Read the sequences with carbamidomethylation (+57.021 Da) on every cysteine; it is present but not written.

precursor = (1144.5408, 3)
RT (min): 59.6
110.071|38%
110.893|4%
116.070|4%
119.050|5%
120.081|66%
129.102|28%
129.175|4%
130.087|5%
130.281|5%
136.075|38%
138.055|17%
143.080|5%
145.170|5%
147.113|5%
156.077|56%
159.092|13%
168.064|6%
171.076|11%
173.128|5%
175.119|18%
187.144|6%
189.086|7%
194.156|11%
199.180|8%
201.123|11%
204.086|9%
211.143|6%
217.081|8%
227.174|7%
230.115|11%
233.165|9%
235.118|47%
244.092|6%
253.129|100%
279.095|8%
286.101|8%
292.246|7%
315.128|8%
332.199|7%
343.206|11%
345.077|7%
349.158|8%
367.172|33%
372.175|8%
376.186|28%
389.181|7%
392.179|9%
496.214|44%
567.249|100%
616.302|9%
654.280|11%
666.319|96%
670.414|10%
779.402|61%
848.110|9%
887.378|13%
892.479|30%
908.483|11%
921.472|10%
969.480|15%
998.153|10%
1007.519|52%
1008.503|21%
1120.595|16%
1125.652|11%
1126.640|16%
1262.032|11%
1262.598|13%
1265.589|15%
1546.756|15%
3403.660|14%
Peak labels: 156.077 (y1 +H), 253.129 (y2 +P), 367.172 (y3 +N), 496.214 (y4 +E), 567.249 (y5 +A), 666.319 (y6 +V), 779.402 (y7 +L), 892.479 (y8 +L), 1007.519 (y9 +D), 1120.595 (y10 +L), 189.086 (b2 +ST), 887.378 (b15(2+)), 235.118 (y2-H2O), 349.158 (y3-H2O), 171.076 (b2-H2O), 286.101 (b3-H2O), 1262.032 (b21-NH3(2+)), 199.180 (internal LL-CO), 217.081 (internal TD), 227.174 (internal LL), 244.092 (internal EN), 279.095 (internal YD), 315.128 (internal AEN), 372.175 (internal LEE), 376.186 (internal DFL), 392.179 (internal IYD), 110.071 (H immonium), 120.081 (F immonium), 136.075 (Y immonium)
Likeliest peptide: STDTFNYATYHTLEEIYDFLDLLVAENPH (prob. 0.90)
Modifications: none; Chemical formula: C157H223N35O52; Calculated mass: 3430.5881 Da; Error: +3.6 ppm; From protein: Carboxypeptidase A1 (CPA1, P15085); Organism: Homo sapiens

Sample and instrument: Sampled organism(s): Homo sapiens. Fragmentation = HCD.